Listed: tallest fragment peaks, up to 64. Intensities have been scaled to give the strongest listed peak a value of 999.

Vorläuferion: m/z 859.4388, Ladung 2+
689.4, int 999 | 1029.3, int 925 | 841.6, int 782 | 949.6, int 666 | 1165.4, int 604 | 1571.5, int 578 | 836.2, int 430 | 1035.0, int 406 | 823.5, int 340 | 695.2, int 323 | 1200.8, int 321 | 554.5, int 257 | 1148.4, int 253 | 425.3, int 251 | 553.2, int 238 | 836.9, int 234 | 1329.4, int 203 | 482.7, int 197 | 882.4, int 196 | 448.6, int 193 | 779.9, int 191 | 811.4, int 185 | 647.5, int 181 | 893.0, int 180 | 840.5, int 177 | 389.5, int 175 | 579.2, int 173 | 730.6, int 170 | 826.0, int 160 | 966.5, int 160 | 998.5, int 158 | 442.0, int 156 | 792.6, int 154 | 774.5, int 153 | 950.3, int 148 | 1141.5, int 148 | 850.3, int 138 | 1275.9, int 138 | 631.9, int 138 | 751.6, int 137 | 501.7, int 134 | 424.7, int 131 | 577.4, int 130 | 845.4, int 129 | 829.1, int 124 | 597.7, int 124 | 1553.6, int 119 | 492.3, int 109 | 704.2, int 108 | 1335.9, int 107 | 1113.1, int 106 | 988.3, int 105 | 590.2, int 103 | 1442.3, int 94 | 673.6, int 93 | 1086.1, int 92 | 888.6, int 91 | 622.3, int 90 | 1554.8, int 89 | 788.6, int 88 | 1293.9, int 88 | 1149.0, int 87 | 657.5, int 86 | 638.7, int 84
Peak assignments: 689.4 y6; 1029.3 b9; 949.6 y8; 1165.4 y10; 1571.5 b14; 836.2 y7; 1148.4 y10-NH3; 425.3 b4; 553.2 b5; 1329.4 b12; 882.4 b8; 647.5 y11^2; 850.3 p-H2O^2; 1553.6 b14-H2O; 622.3 b6-H2O
Interpretation: (pyro)-QSLLQSELFGNELEK
Reliability: 0.99
PTMs: cyclisation to pyroglutamate on the N-terminus
Formula: C76H120N18O27
Monoisotopic mass: 1716.8570 Da
Matched intensity: 42%
Cleavages seen: 7 of 14
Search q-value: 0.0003
Measured neutral mass: 1716.863 Da

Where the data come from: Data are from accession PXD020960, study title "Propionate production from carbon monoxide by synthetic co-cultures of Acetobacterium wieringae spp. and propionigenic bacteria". The study's record names Acetobacterium wieringae and Anaerotignum neopropionicum DSM 3847. Experimental condition: strain: Acetobacterium wieringae strain JM + Anaerotignum neopropionicum DSM 3847; material: cell pellet; treatment: carbon monoxide with 20 mM acetate; medium: basal medium with 1 mM formate, 0.1 g/L yeast extract, 20 mM acetate, CO/N2/CO2 (50:30:20) headspace; time: day 4; extract: SDS lysate, in-gel trypsin digest; fraction: gel slice 1. Proteolysis was carried out with trypsin. Tandem mass spectra were obtained on LTQ Orbitrap by means of CID fragmentation. Fragment masses are of low resolution, good to about 0.5 m/z.